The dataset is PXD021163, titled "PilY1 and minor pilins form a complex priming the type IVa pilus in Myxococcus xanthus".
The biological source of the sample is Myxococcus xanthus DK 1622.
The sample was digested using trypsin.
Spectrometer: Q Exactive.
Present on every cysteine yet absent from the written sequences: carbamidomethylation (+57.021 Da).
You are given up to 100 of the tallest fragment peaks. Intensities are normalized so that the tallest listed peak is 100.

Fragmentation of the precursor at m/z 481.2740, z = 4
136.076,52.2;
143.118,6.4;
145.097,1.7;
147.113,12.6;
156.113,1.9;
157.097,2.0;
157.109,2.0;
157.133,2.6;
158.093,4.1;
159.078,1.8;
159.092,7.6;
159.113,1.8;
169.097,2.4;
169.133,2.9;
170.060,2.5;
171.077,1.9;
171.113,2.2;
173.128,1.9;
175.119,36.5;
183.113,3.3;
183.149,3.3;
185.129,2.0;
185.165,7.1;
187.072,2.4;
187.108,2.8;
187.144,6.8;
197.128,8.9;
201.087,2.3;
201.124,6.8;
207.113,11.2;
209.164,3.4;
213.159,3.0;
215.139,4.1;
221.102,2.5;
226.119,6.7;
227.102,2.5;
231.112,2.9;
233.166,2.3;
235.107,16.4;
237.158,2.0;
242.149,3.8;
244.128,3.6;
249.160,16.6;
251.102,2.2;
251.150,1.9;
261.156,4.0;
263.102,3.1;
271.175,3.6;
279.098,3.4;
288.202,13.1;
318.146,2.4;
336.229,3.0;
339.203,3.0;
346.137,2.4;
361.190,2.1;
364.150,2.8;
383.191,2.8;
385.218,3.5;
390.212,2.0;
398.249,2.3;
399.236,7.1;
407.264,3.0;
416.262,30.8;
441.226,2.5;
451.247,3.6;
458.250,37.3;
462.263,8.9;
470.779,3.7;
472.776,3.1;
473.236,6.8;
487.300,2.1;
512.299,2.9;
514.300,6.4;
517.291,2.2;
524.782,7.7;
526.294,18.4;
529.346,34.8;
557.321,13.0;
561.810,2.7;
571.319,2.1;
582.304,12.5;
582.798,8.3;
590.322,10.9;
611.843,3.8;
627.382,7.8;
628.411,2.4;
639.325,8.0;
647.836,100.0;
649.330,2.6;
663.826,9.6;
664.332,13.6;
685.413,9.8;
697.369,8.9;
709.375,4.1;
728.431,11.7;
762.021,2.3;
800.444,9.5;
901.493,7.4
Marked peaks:
175.12 → y1
288.20 → y2
416.26 → y3
529.35 → y4
628.41 → y5
385.22 → b3
462.26 → b7^2
526.29 → b8^2
561.81 → b9^2
590.32 → b10^2
647.84 → b11^2
697.37 → b12^2
157.11 → y1-H2O
158.09 → y1-NH3
271.18 → y2-NH3
398.25 → y3-H2O
399.24 → y3-NH3
517.29 → b8-H2O^2
639.33 → b11-NH3^2
582.30 → internal-PWVQA
159.09 → immonium W
Top hit: RLDRPWVQAGDVLQLR
Probability: 99%
Other contenders: none
PTMs: none; Molecular formula: C85H140N28O23; Calculated mass: 1921.0646 Da; Share of listed intensity explained: 42%; Precursor neutral mass: 1921.067 Da; Order not shown by the fragments: R1-D3, R4-V7
Likely co-fragmented peptide: LYDFTDKVPWR (3+), giving y3 458.25, y4 557.32, y5 685.41, y6 800.44, y7 901.49